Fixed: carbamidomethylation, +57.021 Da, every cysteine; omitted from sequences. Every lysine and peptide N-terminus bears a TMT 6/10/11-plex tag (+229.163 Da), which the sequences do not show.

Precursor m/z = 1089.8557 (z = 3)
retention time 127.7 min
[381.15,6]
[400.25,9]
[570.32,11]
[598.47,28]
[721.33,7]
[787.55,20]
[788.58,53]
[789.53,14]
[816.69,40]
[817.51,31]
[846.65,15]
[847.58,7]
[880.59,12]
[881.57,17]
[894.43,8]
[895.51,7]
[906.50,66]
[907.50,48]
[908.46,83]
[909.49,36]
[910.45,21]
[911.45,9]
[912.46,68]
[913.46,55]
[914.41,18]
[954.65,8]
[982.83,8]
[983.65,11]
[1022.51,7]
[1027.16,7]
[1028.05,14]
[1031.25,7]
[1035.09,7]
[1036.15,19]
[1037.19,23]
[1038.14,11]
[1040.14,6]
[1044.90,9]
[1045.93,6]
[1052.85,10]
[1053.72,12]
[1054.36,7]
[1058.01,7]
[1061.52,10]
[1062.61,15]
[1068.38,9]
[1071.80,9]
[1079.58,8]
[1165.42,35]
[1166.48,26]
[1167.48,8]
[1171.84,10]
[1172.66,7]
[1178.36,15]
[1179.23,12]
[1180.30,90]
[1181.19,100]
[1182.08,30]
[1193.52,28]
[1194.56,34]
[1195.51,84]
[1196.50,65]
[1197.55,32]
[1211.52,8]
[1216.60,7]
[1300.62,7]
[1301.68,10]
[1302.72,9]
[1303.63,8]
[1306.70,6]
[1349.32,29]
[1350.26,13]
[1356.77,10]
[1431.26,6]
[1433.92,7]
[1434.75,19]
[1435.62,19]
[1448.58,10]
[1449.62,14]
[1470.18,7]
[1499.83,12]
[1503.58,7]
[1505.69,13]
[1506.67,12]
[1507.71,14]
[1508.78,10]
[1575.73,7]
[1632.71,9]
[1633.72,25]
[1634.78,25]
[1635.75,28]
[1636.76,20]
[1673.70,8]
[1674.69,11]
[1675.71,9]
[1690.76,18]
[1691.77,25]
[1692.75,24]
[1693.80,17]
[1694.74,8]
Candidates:
1. GLP(ox)GPP(ox)GAP(ox)GPQGFQGPPGEPGEPGGSGPMGPR (confidence 0.30)
2. GLP(ox)GPP(ox)GAPGP(ox)QGFQGPPGEPGEPGGSGPMGPR (confidence 0.10)
Precursor neutral mass: 3266.545 Da
Interpreted peaks for the first candidate:
912.46	y(10)
1195.51	y(13)
598.47	y(13)(2+)
1575.73	y(17)
788.58	y(17)(2+)
1632.71	y(18)
816.69	y(18)(2+)
954.65	y(20)(2+)
982.83	y(21)(2+)
1180.30	y(25)(2+)
1434.75	y(31)(2+)
400.25	b(2)
570.32	b(4)
908.46	b(8)
1507.71	b(14)
1037.19	b(20)(2+)
1470.18	b(30)(2+)
894.43	y(10)-18
1028.05	b(20)-18(2+)
1178.36	b(23)(2+) or y(13)-17
909.49	b(8)+i
1196.50	y(13)+i
1508.78	b(14)+i

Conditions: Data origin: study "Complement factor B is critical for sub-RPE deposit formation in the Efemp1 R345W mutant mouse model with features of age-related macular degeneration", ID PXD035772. Species: Mus musculus. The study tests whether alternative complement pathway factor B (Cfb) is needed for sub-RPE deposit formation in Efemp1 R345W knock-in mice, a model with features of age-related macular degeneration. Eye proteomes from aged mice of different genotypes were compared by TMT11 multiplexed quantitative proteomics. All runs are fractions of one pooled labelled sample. Proteins were digested with trypsin. Instrument: Orbitrap Fusion Lumos; fragmentation: CID. MS2 resolution: low (0.5 m/z tolerance).